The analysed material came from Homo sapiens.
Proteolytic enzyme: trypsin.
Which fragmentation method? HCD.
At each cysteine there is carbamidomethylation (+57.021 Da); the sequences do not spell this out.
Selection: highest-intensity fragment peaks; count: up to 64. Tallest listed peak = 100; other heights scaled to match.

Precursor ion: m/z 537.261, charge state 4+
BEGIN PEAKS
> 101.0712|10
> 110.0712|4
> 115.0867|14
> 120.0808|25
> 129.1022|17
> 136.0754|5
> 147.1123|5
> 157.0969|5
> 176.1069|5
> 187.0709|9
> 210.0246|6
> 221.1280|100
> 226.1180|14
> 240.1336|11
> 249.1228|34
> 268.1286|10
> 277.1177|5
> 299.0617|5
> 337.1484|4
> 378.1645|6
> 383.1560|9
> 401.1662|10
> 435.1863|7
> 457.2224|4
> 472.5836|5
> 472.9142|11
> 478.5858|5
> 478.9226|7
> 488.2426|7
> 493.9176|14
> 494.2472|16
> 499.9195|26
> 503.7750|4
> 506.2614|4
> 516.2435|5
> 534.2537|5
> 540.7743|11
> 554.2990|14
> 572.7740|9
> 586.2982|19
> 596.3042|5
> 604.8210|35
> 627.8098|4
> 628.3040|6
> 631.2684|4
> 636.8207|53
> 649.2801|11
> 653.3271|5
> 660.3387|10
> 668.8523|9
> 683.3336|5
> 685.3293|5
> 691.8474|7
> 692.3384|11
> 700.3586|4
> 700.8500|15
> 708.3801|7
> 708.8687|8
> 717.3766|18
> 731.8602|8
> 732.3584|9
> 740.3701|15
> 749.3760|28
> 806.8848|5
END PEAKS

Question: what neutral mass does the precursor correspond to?
The expression (m/z − 1.00728) × 4 evaluates to 2145.015 Da.

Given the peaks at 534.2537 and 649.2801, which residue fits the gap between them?
The gap is 115.0264, which matches aspartate (D), residue mass 115.0269.

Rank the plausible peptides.
TFEGVDPQTTSM(+15.99)RDVYRK [99%]

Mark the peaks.
101.0712 (imm(Q)), 120.0808 (imm(F)), 129.1022 (y1-H2O), 136.0754 (imm(Y)), 147.1123 (y1), 157.0969 (int. GV), 187.0709 (int. EG), 221.1280 (a2), 226.1180 (int. PQ), 249.1228 (b2), 277.1177 (int. FE), 378.1645 (b3), 401.1662 (int. EGVD), 435.1863 (b4), 499.9195 (y12+++), 506.2614 (a5), 516.2435 (b5-H2O), 534.2537 (b5), 554.2990 (y9-CH4SO++), 586.2982 (y9++), 604.8210 (y10-CH4SO++), 627.8098 (y10-H2O++), 628.3040 (y10-NH3++), 631.2684 (b6-H2O), 636.8207 (y10++), 649.2801 (b6), 668.8523 (y11-CH4SO++), 691.8474 (y11-H2O++), 692.3384 (y11-NH3++), 700.8500 (y11++), 717.3766 (y12-CH4SO++), 740.3701 (y12-H2O++), 749.3760 (y12++), 806.8848 (y13++)

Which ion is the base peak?
The signal at m/z 221.1280 is annotated a2: the first 2 residues (TF), charge 1+, minus CO.